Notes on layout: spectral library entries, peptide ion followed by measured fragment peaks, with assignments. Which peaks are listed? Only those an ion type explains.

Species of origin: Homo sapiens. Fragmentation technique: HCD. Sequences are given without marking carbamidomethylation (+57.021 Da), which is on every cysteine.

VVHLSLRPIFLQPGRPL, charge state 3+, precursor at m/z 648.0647
582.019;100 y15+++
747.452;94 y13++
803.995;94 y14++
872.526;61 y15++
539.332;55 y5+
336.204;47 b3+
251.151;22 internal HL
171.150;19 a2+
223.156;15 internal HL-CO
1137.686;11 y10+
518.309;11 b5-H2O+
667.393;10 y6+
229.155;9 y2+
703.939;8 y12++
237.135;8 internal VH
615.377;7 y16+++ 13C
201.123;7 internal LS
449.288;7 b4+
199.145;6 b2+
318.193;6 b3-H2O+
270.169;6 y5++
780.471;5 y7+
927.554;5 y8+
311.183;4 internal PGR
615.039;4 y16+++
650.362;4 y6-NH3+
173.129;4 internal LS-CO
922.065;4 y16++
581.866;4 b10++
350.219;4 internal VHL
508.326;4 b9++
Est. probability: 99%

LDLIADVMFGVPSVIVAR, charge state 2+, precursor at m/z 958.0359
1175.657;100 y11+
741.459;97 y7+
897.548;93 y9+
1044.616;82 y10+
342.201;52 b3+
1460.791;45 y14+
1389.754;36 y13+
1274.726;27 y12+
229.117;20 b2+
840.529;19 y8+
413.239;17 internal DLIA
300.154;13 internal IAD
641.352;12 b6+
740.424;10 b7+
175.118;9 y1+
199.180;9 internal LI-CO
427.291;8 a4+
455.286;7 b4+
345.224;7 y3+
458.308;6 y4+
201.123;6 a2+
399.223;6 internal IADV
227.175;6 internal LI
246.156;6 y2+
286.139;5 internal ADV
314.206;5 a3+
623.345;5 b6-H2O+
185.128;5 internal IA
724.437;4 y7-NH3+
526.322;4 b5+
712.427;4 a7+
1573.876;3 y15+
1075.548;3 b10+
397.243;3 internal PSVI
Est. probability: 99%